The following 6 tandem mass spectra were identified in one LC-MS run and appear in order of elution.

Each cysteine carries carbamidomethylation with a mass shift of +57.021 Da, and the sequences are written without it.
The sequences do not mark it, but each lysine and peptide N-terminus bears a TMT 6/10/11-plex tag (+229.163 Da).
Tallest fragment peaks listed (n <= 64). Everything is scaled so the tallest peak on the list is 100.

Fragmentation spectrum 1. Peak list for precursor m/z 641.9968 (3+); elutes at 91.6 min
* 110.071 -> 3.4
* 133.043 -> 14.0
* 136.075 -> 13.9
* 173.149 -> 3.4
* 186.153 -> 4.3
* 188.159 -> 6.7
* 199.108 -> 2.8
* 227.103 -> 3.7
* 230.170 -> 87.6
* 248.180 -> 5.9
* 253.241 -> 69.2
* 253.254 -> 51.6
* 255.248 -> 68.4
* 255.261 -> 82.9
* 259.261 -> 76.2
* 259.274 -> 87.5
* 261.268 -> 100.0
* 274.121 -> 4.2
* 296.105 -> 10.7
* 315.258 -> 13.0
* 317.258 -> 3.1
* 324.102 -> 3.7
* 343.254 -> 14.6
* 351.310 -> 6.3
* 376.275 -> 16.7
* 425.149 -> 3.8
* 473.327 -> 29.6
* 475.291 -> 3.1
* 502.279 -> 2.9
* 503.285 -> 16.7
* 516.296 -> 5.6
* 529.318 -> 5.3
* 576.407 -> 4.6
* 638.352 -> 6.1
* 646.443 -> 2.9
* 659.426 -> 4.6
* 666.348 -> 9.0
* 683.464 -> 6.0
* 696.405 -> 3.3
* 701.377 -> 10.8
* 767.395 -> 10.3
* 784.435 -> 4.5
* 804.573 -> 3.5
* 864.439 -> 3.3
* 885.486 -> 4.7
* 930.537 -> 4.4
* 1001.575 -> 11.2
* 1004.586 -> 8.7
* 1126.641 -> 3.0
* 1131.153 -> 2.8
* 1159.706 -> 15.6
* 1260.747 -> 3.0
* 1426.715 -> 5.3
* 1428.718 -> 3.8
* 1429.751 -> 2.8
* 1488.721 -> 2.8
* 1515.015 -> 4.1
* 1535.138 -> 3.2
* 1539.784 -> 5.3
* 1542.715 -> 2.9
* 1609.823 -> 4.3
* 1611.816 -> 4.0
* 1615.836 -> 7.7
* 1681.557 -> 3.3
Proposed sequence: QASGQYGCCPLPK [90%]
Chemical formula: C77[13C]8H136N20[15N]2O24S2 | Mass error: -3.3 ppm
Annotated peaks: 133.043 is immonium C(cam); 136.075 is immonium Y; 230.170 is intact tag; 376.275 is y(1); 473.327 is y(2); 516.296 is b(3); 683.464 is y(4); 701.377 is b(5); 864.439 is b(6)
Looks chimeric with: ICYTPEEAKK/3 at m/z 642.70, with 503.285 is b(2); 666.348 is b(3); 767.395 is b(4); 804.573 is y(3); 1159.706 is y(6); 1260.747 is y(7)

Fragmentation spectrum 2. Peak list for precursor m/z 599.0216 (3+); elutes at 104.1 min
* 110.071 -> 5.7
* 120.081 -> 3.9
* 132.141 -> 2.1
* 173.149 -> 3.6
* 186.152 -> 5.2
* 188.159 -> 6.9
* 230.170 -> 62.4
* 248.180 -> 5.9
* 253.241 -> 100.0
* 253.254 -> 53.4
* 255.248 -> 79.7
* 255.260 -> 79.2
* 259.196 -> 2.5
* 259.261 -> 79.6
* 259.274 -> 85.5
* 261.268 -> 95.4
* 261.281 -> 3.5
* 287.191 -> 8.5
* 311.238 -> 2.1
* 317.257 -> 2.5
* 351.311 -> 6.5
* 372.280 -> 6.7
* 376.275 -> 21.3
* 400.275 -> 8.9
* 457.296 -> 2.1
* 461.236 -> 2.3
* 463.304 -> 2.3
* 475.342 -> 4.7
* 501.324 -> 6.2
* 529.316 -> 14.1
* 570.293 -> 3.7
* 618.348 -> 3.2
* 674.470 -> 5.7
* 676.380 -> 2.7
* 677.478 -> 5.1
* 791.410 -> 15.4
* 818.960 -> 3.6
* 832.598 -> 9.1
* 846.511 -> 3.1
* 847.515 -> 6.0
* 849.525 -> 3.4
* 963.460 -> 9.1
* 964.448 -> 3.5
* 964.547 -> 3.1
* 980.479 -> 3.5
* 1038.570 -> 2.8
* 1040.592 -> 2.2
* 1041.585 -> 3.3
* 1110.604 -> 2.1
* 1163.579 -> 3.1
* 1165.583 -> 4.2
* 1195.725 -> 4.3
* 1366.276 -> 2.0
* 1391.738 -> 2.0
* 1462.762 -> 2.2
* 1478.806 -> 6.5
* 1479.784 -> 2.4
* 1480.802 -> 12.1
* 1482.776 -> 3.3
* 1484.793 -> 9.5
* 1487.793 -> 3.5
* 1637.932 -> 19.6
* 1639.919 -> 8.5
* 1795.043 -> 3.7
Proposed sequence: GLEFDGDKVK [90%]
Chemical formula: C73[13C]12H138N15[15N]3O23 | Mass error: -3.7 ppm | From protein: Protoporphyrinogen oxidase (MGAL_10B002553, A0A8B6GG85)
Annotated peaks: 120.081 is immonium F; 230.170 is intact tag; 259.196 is a(1); 287.191 is b(1); 372.280 is a(2); 376.275 is y(1); 400.275 is b(2); 475.342 is y(2); 501.324 is a(3); 529.316 is b(3); 676.380 is b(4); 791.410 is b(5); 832.598 is y(3); 963.460 is b(7); 1795.043 is precursor

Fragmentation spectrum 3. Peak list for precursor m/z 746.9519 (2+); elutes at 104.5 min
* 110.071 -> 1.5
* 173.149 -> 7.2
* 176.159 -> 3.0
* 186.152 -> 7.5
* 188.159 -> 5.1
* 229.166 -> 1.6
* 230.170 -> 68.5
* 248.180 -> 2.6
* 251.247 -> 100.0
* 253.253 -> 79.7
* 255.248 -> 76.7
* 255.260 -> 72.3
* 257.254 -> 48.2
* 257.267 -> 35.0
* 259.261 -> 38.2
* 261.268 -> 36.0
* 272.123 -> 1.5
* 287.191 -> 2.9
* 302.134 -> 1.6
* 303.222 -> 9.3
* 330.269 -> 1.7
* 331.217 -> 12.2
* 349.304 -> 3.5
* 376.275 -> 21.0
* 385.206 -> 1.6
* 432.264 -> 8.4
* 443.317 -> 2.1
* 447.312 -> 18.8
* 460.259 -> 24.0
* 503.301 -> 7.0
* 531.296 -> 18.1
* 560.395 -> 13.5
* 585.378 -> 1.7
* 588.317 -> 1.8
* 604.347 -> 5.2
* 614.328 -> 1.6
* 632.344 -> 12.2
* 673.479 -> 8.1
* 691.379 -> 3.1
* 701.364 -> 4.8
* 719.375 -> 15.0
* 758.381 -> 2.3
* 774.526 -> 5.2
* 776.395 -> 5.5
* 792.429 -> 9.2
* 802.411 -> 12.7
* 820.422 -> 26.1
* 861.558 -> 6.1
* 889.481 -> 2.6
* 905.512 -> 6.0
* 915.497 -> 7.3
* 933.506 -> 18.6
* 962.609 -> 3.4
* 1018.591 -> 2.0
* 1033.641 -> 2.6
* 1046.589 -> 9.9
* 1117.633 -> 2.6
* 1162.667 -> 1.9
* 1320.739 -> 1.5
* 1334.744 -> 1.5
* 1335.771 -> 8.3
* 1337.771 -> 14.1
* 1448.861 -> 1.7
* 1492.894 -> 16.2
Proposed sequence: TEATSTLLAK [99%]
Chemical formula: C60[13C]8H119N13[15N]2O21 | Mass error: -1.4 ppm | From protein: CSMD (MGAL_10B076815, A0A8B6GEX6)
Annotated peaks: 230.170 is intact tag; 302.134 is EAT internal; 303.222 is a(1); 331.217 is b(1); 376.275 is y(1); 432.264 is a(2); 447.312 is y(2); 460.259 is b(2); 503.301 is a(3); 531.296 is b(3); 560.395 is y(3); 604.347 is a(4); 614.328 is b(4)-H2O; 632.344 is b(4); 673.479 is y(4); 691.379 is a(5); 701.364 is b(5)-H2O; 719.375 is b(5); 774.526 is y(5); 792.429 is a(6); 802.411 is b(6)-H2O; 820.422 is b(6); 861.558 is y(6); 905.512 is a(7); 915.497 is b(7)-H2O; 933.506 is b(7); 962.609 is y(7); 1018.591 is a(8); 1033.641 is y(8); 1046.589 is b(8); 1117.633 is b(9); 1492.894 is precursor

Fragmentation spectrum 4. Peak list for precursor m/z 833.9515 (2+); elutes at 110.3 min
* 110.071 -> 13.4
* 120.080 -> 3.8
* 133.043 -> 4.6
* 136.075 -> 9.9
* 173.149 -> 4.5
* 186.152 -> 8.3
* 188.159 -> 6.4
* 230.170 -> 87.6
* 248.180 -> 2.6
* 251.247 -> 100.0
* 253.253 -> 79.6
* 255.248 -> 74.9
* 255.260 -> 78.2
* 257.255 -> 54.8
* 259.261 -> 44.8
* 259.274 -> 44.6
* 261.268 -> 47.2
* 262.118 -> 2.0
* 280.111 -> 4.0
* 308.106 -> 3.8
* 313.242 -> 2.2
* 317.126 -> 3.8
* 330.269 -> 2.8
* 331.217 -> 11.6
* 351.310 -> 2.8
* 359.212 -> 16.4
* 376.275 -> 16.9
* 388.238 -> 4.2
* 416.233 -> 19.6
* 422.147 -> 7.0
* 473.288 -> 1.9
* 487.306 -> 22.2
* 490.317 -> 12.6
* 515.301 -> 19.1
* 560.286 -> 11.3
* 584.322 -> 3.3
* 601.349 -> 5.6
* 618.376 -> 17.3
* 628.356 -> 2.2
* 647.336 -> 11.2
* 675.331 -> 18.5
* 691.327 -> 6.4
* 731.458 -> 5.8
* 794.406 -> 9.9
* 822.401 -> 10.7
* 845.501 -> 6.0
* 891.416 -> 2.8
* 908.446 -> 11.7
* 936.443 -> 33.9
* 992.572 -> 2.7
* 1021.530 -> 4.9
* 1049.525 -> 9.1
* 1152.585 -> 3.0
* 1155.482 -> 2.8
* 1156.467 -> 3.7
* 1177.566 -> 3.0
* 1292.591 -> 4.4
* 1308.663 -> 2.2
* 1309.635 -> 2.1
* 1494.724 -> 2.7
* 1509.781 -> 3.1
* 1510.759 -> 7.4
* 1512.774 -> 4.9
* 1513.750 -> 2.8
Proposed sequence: EGVCFNIQNK [99%]
Chemical formula: C67[13C]8H121N17[15N]2O21S | Mass error: -1.8 ppm | From protein: Uncharacterized protein (MGAL_10B019218, A0A8B6FS62)
Annotated peaks: 120.080 is immonium F; 133.043 is immonium C(cam); 230.170 is intact tag; 317.126 is GVC internal; 331.217 is a(1); 359.212 is b(1); 376.275 is y(1); 388.238 is a(2); 416.233 is b(2); 422.147 is CFN internal; 473.288 is y(2)-NH3; 487.306 is a(3); 490.317 is y(2); 515.301 is b(3); 601.349 is y(3)-NH3; 618.376 is y(3); 647.336 is a(4); 675.331 is b(4); 731.458 is y(4); 794.406 is a(5); 822.401 is b(5); 845.501 is y(5); 908.446 is a(6); 936.443 is b(6); 992.572 is y(6); 1021.530 is a(7); 1049.525 is b(7)

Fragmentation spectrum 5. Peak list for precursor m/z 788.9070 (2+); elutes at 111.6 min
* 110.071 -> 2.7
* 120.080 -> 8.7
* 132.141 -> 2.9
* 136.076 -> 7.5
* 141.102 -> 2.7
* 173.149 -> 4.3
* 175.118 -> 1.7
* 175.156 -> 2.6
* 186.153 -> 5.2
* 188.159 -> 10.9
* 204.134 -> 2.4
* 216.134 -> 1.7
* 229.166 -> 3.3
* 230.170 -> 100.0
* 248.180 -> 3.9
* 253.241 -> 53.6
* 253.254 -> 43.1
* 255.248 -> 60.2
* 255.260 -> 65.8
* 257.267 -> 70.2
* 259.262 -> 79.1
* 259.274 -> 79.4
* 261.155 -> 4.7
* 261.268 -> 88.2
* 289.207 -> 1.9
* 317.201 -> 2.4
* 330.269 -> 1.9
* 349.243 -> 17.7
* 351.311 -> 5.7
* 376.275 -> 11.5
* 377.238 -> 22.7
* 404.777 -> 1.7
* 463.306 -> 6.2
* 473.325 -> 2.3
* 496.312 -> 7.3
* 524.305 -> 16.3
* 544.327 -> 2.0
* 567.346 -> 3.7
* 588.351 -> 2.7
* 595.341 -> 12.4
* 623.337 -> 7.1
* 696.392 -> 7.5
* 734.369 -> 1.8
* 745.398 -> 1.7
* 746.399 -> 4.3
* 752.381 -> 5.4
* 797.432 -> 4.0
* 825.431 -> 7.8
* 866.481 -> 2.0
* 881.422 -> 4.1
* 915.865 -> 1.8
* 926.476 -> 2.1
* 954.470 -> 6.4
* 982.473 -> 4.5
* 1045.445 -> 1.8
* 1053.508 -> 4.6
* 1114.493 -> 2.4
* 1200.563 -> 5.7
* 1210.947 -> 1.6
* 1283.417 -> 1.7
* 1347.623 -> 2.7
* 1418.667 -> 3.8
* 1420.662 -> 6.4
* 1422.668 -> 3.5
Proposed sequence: FFATEECSK [99%]
Chemical formula: C65[13C]8H111N13[15N]2O21S | Mass error: -0.9 ppm
Annotated peaks: 120.080 is immonium F; 230.170 is intact tag; 349.243 is a(1); 376.275 is y(1); 377.238 is b(1); 463.306 is y(2); 496.312 is a(2); 524.305 is b(2); 567.346 is a(3); 595.341 is b(3); 623.337 is y(3); 696.392 is b(4); 734.369 is y(4)-H2O; 752.381 is y(4); 797.432 is a(5); 825.431 is b(5); 881.422 is y(5); 926.476 is a(6); 954.470 is b(6); 982.473 is y(6); 1053.508 is y(7); 1114.493 is b(7); 1200.563 is y(8)

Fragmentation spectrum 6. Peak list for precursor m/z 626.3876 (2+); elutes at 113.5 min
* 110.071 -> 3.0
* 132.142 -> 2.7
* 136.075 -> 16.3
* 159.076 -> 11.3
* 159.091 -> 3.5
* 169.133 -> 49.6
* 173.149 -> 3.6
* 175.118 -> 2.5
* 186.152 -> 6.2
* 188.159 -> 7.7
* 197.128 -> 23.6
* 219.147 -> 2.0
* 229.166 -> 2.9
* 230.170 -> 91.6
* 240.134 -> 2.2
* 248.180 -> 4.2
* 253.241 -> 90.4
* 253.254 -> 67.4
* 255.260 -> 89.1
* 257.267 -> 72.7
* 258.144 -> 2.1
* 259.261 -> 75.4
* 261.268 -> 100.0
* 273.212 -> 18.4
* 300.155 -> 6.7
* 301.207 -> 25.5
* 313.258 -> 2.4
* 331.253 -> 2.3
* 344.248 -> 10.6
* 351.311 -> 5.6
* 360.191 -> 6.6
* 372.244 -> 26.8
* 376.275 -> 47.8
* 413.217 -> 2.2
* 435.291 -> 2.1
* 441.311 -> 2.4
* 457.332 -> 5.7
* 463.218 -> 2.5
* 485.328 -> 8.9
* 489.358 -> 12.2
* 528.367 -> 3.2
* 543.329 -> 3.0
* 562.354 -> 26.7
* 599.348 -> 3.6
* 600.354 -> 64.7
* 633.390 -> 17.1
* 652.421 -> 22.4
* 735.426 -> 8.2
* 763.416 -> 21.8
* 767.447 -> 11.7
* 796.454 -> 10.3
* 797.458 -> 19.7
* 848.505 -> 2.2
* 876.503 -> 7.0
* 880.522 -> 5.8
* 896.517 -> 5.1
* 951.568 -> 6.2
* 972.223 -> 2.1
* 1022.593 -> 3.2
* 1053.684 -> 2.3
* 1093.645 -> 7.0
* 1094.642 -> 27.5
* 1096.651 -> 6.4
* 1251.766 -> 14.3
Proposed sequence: AALDYIK [99%]
Chemical formula: C53[13C]8H100N10[15N]2O15 | Mass error: -2.7 ppm | From protein: UDP-glucose:glycoprotein glucosyltransferase (MGAL_10B055210, A0A8B6CDP2)
Annotated peaks: 136.075 is immonium Y; 230.170 is intact tag; 273.212 is a(1); 300.155 is ALD internal; 301.207 is b(1); 344.248 is a(2); 372.244 is b(2); 376.275 is y(1); 457.332 is a(3); 463.218 is ALDY internal; 485.328 is b(3); 489.358 is y(2); 600.354 is b(4); 652.421 is y(3); 735.426 is a(5); 763.416 is b(5); 767.447 is y(4); 848.505 is a(6); 876.503 is b(6); 951.568 is y(6); 1251.766 is precursor

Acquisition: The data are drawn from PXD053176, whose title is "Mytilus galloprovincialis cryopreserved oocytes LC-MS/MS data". Species of origin: Mytilus galloprovincialis. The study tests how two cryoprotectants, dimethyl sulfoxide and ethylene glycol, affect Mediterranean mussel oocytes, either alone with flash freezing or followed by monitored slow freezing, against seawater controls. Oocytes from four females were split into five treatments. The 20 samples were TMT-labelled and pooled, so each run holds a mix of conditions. Protease for the digest: trypsin. Which instrument? LTQ Orbitrap Elite.